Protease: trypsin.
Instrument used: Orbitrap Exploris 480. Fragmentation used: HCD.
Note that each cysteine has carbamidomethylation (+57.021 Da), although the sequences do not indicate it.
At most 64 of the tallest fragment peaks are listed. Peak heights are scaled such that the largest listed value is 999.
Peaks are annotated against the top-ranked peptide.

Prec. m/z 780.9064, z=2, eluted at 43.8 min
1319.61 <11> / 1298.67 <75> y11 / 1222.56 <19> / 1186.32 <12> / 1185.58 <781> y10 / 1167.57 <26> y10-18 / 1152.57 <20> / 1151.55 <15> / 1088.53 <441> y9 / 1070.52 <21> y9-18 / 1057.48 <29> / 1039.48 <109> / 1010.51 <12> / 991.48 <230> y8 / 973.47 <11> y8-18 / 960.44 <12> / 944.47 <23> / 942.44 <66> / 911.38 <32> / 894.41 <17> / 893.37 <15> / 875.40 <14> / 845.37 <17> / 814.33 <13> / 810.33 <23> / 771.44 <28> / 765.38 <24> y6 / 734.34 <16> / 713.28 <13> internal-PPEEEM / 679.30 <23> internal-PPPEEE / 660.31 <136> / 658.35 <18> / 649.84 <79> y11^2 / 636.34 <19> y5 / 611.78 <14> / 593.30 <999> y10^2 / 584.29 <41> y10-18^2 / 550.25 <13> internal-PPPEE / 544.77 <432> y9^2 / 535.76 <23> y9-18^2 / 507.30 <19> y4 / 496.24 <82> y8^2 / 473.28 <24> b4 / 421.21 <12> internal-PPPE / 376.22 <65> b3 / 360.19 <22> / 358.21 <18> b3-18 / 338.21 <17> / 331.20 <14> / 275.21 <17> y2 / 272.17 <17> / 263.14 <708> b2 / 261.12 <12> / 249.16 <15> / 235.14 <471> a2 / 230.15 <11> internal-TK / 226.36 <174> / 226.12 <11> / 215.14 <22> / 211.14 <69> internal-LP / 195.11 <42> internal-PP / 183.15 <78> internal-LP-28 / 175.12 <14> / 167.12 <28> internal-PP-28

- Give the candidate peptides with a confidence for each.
  YVLPPPEEEMTKK
Match probability: 99%

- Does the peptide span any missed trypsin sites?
  missed=1; after K12.